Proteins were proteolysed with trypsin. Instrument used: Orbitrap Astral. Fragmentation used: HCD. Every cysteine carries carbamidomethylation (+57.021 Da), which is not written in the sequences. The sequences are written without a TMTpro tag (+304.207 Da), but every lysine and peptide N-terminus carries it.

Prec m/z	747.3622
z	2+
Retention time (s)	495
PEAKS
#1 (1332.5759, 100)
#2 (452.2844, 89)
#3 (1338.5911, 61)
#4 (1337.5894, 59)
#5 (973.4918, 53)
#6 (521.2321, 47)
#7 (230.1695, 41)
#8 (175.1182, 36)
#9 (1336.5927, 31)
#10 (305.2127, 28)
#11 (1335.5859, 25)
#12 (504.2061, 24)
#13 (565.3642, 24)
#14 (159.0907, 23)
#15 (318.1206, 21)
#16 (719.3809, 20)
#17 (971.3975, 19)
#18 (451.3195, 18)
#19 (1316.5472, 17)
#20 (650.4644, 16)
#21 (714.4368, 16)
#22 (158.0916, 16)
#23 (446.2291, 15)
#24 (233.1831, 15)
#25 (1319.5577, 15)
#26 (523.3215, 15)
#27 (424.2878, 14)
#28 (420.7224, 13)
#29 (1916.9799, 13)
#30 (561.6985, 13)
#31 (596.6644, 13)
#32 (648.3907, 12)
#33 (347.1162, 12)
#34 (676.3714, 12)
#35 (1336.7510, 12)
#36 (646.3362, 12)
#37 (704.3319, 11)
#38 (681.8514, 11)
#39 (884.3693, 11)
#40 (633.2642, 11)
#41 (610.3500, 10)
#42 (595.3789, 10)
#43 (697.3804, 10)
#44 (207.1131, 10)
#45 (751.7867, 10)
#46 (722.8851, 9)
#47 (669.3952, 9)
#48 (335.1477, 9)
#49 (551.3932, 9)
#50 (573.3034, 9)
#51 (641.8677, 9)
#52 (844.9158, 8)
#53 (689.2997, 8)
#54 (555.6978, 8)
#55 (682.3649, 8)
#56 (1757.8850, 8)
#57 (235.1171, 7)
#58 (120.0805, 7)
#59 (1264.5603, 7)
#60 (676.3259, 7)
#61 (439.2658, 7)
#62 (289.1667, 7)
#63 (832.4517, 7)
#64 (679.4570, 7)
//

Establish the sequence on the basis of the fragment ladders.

At charge 2+, a precursor m/z of 747.3622 gives a neutral mass of 1492.710 Da.

y series, read from the C-terminus, starting from water plus a proton (19.018):
y1 175.1182: +156.1004 = R
y2 335.1477: +160.0295 = C(+57.02)
y3 521.2321: +186.0844 = W
y? 884.3693: +363.1372 = an unresolved gap
y? 971.3975: +87.0282 = S
MH+ exceeds the last y ion by 522.32, corresponding to maybe A + F, after taking off the terminal +304.21; order not shown

The b-ion series, read from the N-terminus, with a start of 1.007 (one proton):
b1 452.2844: +451.2771 = F with the terminal +304.21
b2 523.3215: +71.0371 = A
b3 610.3500: +87.0285 = S
b4 697.3804: +87.0304 = S
b6 973.4918: +276.1114 = maybe E + F; order not shown
MH+ less water exceeds the last b ion by 502.21, corresponding to an unresolved gap

These steps get as far as FASS(276.1114 Da)WCR, leaving the gaps open.

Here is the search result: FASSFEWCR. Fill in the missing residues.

Gap 276.1114 -> FE (276.111)
Peptide mass: 1492.709 Da (calculated).

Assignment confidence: 99%
Fragment ions: 175.1182 [y1], 335.1477 [y2], 521.2321 [y3], 884.3693 [y6], 971.3975 [y7], 452.2844 [b1], 523.3215 [b2], 610.3500 [b3], 697.3804 [b4], 973.4918 [b6], 158.0916 [y1-NH3], 318.1206 [y2-NH3], 504.2061 [y3-NH3], 424.2878 [a1], 120.0805 [immonium F], 159.0907 [immonium W], 305.2127 [cleaved tag]